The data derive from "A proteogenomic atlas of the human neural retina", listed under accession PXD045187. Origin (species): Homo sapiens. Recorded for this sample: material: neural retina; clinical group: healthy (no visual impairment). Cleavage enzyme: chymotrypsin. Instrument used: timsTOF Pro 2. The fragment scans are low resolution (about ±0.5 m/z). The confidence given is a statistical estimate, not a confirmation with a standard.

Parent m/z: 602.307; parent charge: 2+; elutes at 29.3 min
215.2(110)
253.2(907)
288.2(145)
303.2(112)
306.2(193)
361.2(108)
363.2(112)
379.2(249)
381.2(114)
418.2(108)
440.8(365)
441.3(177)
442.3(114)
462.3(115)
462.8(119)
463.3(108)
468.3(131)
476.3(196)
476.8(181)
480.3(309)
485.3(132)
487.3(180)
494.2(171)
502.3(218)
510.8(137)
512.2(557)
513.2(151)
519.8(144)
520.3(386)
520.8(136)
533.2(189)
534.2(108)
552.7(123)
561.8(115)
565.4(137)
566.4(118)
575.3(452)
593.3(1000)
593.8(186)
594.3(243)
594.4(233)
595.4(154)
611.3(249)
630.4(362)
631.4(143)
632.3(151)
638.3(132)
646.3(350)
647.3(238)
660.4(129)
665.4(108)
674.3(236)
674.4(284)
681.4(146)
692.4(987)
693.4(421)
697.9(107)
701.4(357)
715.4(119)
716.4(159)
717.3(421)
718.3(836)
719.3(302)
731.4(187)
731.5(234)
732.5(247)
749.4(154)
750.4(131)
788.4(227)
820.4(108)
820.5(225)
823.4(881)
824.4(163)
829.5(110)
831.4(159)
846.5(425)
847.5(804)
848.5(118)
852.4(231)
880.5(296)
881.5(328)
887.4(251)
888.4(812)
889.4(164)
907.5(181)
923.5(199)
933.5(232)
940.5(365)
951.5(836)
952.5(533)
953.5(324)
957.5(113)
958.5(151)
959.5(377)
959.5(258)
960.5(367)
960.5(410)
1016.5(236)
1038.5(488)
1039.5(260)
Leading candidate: SYKTIVMGASF
How sure: 0.99
Chemical formula: C55H86N12O16S
Monoisotopic mass: 1202.6005 Da
Bond coverage: 9 of 10
Protein: Transaldolase (TALDO1, P37837)
Organism: Homo sapiens
Order not shown by the fragments: S1-Y2
What each peak is: y2 (253.2), y3-H2O (306.2), b3-H2O (361.2), y4-H2O (363.2), b3 (379.2), y4 (381.2), b8++ (440.8), b4-H2O (462.3), b4 (480.3), y5-H2O (494.2), y5 (512.2), y5 iso1 (513.2), b5-H2O (575.3), y6 (611.3), b6-H2O (674.4), b6 (692.4), b6 iso1 (693.4), b7 (823.4), b7 iso1 (824.4), b8 (880.5), b9-H2O (933.5), b9 (951.5), b9 iso1 (952.5), y9 (953.5), b10 (1038.5), b10 iso1 (1039.5)